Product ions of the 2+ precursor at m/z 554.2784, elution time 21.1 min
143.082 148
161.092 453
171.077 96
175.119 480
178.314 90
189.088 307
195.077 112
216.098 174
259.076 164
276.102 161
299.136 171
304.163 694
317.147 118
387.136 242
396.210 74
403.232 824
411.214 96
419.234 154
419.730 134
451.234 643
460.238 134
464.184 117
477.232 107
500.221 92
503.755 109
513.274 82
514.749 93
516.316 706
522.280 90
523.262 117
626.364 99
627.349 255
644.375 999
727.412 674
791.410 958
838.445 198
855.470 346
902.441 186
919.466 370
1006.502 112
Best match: TSQM[Oxidation]QLVER
Est. probability: 99%
Other candidates: none
PTMs: oxidation on M4
Molecular formula: C44H78N14O17S
Backbone bonds with an ion: 8 of 8
Neutral mass: 1106.542 Da
Specificity: one end was not made by the enzyme
Ion assignments:
143.082 148 unassigned
161.092 453 a2
171.077 96 b2-H2O
175.119 480 y1
178.314 90 unassigned
189.088 307 b2
195.077 112 unassigned
216.098 174 internal SQ
259.076 164 unassigned
276.102 161 internal QM[Oxidation]
299.136 171 b3-H2O
304.163 694 y2
317.147 118 b3
387.136 242 unassigned
396.210 74 y6++
403.232 824 y3
411.214 96 unassigned
419.234 154 unassigned
419.730 134 unassigned
451.234 643 y7-H2O++
460.238 134 y7++
464.184 117 b4
477.232 107 unassigned
500.221 92 unassigned
503.755 109 y8++
513.274 82 unassigned
514.749 93 unassigned
516.316 706 y4
522.280 90 precursor-CH4SO++
523.262 117 unassigned
626.364 99 y5-H2O
627.349 255 y5-NH3
644.375 999 y5
727.412 674 y6-CH4SO
791.410 958 y6
838.445 198 unassigned
855.470 346 y7-CH4SO
902.441 186 y7-NH3
919.466 370 y7
1006.502 112 y8

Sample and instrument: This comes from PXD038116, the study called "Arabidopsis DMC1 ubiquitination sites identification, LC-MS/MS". Sample conditions: organism: Arabidopsis thaliana; material: recombinant DMC1 protein purified from Escherichia coli; treatment: in vitro ubiquitination assay. Cleaved with trypsin. Source instrument: Orbitrap Fusion Lumos.